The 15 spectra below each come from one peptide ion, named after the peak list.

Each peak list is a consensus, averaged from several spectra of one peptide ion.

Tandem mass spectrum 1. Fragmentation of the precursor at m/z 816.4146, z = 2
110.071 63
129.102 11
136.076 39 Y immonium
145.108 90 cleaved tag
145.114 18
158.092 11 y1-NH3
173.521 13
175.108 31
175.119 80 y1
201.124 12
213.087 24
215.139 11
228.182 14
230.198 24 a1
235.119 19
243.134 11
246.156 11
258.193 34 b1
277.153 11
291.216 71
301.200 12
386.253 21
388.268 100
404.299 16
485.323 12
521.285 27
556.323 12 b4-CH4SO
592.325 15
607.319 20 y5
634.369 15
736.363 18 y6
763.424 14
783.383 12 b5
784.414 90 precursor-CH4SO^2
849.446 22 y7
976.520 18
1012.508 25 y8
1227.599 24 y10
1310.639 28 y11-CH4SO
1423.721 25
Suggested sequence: (itraq4)-LM(ox)SQYIEFVADR
Confidence: 0.99
Calculated monoisotopic mass: 1630.8147 Da

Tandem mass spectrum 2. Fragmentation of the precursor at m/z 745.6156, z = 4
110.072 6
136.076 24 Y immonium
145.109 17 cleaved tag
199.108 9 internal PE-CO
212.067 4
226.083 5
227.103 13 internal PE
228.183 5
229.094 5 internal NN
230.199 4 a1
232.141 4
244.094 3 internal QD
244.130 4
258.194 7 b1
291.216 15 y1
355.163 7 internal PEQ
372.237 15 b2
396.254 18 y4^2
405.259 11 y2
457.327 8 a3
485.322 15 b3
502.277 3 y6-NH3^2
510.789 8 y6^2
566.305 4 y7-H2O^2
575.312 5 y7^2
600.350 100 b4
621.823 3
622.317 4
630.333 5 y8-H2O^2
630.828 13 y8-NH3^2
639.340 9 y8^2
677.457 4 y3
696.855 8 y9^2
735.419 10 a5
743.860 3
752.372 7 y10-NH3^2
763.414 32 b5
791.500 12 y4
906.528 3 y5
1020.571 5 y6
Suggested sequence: (itraq4)-INLDYPEQNNNQDQENDNK(itraq4)NK(itraq4)
Confidence: 0.99
Calculated monoisotopic mass: 2978.4331 Da

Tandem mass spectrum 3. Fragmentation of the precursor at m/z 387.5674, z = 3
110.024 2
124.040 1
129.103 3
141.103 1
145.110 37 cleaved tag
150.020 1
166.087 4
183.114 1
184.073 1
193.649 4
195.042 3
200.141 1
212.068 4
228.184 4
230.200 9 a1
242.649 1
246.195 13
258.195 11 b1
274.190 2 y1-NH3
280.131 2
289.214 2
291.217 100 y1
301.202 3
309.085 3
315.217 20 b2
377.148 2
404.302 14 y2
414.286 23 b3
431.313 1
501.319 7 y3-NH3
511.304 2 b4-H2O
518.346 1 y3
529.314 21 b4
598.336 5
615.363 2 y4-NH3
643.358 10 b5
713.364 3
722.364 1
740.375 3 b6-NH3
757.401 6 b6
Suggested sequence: (itraq4)-LGVDNNLK(itraq4)
Confidence: 0.99
Calculated monoisotopic mass: 1159.6805 Da

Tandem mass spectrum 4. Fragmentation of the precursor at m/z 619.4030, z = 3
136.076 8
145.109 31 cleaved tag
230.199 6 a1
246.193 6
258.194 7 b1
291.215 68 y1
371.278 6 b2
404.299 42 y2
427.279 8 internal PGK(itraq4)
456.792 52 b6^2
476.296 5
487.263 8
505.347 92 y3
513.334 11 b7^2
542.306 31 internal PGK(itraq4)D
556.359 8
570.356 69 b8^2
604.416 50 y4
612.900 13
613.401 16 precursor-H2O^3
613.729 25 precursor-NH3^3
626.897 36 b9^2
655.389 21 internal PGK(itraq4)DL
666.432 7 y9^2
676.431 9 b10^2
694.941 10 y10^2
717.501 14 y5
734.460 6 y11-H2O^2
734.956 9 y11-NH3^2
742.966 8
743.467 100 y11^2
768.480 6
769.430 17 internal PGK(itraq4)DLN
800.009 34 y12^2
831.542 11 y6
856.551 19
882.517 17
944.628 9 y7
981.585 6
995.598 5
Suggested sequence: (itraq4)-ILPGK(itraq4)DLNLVTLK(itraq4)
Confidence: 0.99
Calculated monoisotopic mass: 1855.1872 Da

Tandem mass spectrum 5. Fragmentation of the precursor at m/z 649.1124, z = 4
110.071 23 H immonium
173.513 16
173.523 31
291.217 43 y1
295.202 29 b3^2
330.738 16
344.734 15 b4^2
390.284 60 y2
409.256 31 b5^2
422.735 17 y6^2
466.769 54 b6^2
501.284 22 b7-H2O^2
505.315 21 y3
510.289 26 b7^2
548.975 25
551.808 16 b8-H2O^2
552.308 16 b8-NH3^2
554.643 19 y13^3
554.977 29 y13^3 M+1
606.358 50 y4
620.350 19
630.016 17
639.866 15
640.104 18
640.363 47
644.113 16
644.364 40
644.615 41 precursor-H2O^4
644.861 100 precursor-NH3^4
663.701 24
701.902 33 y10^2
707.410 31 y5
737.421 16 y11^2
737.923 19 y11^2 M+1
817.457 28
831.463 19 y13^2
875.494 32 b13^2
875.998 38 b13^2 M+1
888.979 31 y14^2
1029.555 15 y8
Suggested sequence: (itraq4)-K(itraq4)ATVEDSTATK(itraq4)GQHTTDVK(itraq4)
Confidence: 0.99
Calculated monoisotopic mass: 2592.4206 Da

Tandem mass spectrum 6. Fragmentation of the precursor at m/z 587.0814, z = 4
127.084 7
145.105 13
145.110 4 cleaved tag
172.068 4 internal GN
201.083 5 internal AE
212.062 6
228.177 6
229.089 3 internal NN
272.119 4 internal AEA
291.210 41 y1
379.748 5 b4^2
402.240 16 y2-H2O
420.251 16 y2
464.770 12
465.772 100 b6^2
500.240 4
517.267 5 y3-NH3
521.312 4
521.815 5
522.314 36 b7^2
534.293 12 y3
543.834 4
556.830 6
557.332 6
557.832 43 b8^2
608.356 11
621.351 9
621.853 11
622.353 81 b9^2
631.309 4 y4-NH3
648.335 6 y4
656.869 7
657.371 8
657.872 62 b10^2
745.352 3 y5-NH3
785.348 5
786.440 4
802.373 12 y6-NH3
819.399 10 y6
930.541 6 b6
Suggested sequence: (itraq4)-IDLK(itraq4)GDIAEALVGNNNEK(itraq4)
Confidence: 0.99
Calculated monoisotopic mass: 2344.2964 Da

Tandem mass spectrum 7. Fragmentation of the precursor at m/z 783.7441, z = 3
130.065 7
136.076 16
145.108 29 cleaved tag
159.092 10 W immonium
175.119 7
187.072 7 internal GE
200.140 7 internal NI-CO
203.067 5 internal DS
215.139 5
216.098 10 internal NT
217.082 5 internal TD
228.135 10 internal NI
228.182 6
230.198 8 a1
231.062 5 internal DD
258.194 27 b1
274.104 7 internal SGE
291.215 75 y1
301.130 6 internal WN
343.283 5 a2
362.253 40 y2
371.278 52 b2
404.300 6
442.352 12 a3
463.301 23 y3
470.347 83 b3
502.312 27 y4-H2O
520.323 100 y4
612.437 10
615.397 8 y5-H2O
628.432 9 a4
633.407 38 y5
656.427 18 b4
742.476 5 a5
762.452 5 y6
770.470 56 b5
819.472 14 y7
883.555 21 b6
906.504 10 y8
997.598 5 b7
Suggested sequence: (itraq4)-LIVWNINTDDDSGEIGTAK(itraq4)
Confidence: 0.99
Calculated monoisotopic mass: 2348.2103 Da

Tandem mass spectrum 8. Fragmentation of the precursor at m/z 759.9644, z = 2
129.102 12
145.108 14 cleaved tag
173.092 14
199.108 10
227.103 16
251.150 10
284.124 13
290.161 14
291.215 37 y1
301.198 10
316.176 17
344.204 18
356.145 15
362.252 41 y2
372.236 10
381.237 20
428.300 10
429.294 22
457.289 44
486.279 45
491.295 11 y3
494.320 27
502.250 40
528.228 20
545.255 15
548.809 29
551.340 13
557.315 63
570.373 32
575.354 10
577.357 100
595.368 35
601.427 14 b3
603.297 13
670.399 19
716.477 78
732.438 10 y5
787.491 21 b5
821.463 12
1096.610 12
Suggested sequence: (itraq4)-K(itraq4)AIADQLEAK(itraq4)
Confidence: 0.90
Calculated monoisotopic mass: 1517.9143 Da

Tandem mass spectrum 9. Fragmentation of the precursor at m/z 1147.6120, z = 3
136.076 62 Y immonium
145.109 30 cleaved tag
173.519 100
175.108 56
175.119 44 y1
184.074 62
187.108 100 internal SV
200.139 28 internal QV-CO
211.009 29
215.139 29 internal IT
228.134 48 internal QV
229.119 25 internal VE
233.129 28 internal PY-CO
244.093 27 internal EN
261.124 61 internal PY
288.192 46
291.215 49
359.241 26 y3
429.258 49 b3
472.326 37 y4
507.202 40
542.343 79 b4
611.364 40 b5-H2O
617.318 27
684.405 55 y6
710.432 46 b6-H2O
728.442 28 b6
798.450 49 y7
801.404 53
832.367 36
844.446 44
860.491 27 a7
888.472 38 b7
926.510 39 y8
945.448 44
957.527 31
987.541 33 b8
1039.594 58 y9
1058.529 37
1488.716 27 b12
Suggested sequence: (itraq4)-GQVLSVC(cam)VEEENIIPYITNVLQNPDLALR
Confidence: 0.99
Calculated monoisotopic mass: 3439.8143 Da

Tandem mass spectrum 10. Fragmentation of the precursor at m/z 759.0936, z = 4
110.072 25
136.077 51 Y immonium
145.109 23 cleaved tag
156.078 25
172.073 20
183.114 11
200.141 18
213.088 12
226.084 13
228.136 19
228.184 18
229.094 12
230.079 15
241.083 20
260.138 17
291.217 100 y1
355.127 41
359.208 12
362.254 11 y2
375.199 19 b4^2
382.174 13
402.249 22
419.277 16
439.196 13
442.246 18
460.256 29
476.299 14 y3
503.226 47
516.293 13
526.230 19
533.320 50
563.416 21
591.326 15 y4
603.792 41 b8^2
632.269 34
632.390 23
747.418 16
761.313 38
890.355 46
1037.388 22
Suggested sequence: (itraq4)-K(itraq4)GC(cam)DINDDLC(cam)YNENDDNVDNAK(itraq4)
Confidence: 0.90
Calculated monoisotopic mass: 3032.3453 Da

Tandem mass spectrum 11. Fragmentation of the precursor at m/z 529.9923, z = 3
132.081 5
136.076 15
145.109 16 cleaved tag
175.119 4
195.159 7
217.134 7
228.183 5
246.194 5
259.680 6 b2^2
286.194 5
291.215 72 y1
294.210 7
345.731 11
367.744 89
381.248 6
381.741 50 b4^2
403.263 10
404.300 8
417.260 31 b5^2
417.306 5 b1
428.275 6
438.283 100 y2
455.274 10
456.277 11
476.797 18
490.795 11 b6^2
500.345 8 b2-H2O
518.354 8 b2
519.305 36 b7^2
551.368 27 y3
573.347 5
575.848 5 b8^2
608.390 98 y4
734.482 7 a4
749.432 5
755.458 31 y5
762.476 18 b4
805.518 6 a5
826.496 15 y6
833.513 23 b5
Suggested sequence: (itraq4)-K(itraq4)TPFAFGLFK(itraq4)
Confidence: 0.99
Calculated monoisotopic mass: 1586.9550 Da

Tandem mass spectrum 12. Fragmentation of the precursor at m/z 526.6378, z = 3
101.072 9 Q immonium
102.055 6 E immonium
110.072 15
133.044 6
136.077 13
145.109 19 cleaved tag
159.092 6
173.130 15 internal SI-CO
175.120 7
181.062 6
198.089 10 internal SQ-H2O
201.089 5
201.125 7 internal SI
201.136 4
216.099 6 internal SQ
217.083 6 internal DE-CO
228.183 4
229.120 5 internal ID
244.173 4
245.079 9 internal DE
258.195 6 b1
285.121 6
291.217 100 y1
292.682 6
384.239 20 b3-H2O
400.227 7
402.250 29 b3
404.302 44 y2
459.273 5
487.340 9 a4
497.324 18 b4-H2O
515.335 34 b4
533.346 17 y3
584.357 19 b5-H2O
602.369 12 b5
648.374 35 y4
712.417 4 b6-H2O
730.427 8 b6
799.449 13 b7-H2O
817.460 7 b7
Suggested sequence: (itraq4)-LGSISQSIDEIK(itraq4)
Confidence: 0.99
Calculated monoisotopic mass: 1576.8916 Da

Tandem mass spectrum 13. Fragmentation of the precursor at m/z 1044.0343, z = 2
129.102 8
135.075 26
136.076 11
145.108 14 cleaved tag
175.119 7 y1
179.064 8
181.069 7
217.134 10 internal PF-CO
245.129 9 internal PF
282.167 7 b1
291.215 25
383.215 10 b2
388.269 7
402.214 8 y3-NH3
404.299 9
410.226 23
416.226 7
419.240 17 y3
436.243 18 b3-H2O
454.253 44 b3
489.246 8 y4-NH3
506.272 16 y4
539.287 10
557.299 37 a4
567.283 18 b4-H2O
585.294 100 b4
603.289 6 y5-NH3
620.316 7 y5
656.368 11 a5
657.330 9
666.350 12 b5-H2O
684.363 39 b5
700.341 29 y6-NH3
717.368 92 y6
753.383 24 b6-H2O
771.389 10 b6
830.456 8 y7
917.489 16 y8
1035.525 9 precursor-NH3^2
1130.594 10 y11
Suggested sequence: (itraq4)-HTAMVSWGGVSIPNSPFR
Confidence: 0.99
Calculated monoisotopic mass: 2086.0540 Da

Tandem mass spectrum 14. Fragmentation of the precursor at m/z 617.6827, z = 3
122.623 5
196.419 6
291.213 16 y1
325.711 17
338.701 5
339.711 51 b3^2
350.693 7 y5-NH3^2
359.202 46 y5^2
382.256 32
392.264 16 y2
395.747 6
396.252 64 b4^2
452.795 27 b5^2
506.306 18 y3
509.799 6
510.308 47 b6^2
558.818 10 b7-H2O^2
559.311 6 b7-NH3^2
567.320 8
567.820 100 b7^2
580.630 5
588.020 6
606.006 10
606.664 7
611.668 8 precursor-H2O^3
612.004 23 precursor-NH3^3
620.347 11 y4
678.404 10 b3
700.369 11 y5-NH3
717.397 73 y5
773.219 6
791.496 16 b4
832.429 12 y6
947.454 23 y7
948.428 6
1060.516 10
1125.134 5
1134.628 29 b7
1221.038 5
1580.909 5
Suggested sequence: (itraq4)-K(itraq4)NFLLDDPNNTK(itraq4)
Confidence: 0.99
Calculated monoisotopic mass: 1850.0263 Da

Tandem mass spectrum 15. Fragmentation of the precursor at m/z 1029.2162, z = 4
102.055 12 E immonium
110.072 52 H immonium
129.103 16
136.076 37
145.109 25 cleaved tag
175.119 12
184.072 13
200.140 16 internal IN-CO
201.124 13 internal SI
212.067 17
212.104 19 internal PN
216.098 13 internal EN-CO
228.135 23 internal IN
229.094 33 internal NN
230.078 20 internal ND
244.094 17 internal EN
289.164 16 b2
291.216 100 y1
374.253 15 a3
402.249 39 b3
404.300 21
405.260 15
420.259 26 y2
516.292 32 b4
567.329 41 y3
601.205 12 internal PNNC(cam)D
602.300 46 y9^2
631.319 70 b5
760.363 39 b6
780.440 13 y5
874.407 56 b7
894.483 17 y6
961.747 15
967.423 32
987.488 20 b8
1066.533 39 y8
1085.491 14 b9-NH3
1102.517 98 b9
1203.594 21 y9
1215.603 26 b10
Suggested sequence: (itraq4)-GSINDENLDIPNNC(cam)DTSHNNNNNSIHGDNNVFEK(itraq4)
Confidence: 0.90
Calculated monoisotopic mass: 4112.8358 Da

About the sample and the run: Sample origin: Plasmodium falciparum. The fragmentation method was HCD.